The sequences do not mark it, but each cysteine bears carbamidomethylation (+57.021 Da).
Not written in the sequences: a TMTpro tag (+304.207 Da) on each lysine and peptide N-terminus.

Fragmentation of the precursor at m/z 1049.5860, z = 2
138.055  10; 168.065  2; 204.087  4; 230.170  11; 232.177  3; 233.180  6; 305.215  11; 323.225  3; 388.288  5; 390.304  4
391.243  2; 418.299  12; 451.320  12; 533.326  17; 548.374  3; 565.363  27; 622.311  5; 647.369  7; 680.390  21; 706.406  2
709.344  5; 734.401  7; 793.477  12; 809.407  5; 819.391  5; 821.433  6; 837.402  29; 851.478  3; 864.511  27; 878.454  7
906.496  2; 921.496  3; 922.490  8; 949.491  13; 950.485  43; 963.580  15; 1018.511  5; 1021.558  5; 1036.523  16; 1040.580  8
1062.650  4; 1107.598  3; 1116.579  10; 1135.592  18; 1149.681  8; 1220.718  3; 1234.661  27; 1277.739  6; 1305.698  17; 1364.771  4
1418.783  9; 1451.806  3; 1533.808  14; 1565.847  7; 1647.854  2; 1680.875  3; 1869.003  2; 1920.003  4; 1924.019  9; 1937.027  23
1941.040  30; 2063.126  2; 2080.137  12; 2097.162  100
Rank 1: LDNSSGASVVAIDNK
Match confidence: very strong
Chemical formula: C77[13C]14H154N20[15N]4O31
Theoretical neutral mass: 2097.1563 Da
Intensity explained: 51%
Cleavages seen: 14 of 14
Marked peaks:
m/z 864.511: y5+
m/z 565.363: y2+
m/z 1234.661: b10+
m/z 680.390: y3+
m/z 1135.592: b9+
m/z 533.326: b2+
m/z 1305.698: b11+
m/z 1036.523: b8+
m/z 963.580: y6+
m/z 1533.808: b13+
m/z 949.491: b7+
m/z 793.477: y4+
m/z 451.320: y1+
m/z 418.299: b1+
m/z 305.215: cleaved tag
m/z 1418.783: b12+
m/z 1149.681: y8+
m/z 1040.580: parent-H2O++
m/z 647.369: b3+
m/z 878.454: b6+
m/z 734.401: b4+
m/z 1565.847: y13+
m/z 821.433: b5+
m/z 1277.739: y10+
m/z 1018.511: b8-H2O+
m/z 1062.650: y7+
m/z 390.304: a1+
m/z 1364.771: y11+
m/z 921.496: a7+
m/z 1680.875: y14+
m/z 1451.806: y12+
m/z 1107.598: a9+
m/z 1220.718: y9+
m/z 1647.854: b14+
m/z 706.406: a4+

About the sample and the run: Taxonomy: Rattus norvegicus. Experimental condition: material: hippocampus; time: young adult (8 weeks old at start); tmt mix: ethanol gavage and water gavage rats; fraction: 1. Digested with trypsin. Mass spectrometer used: Q Exactive HF.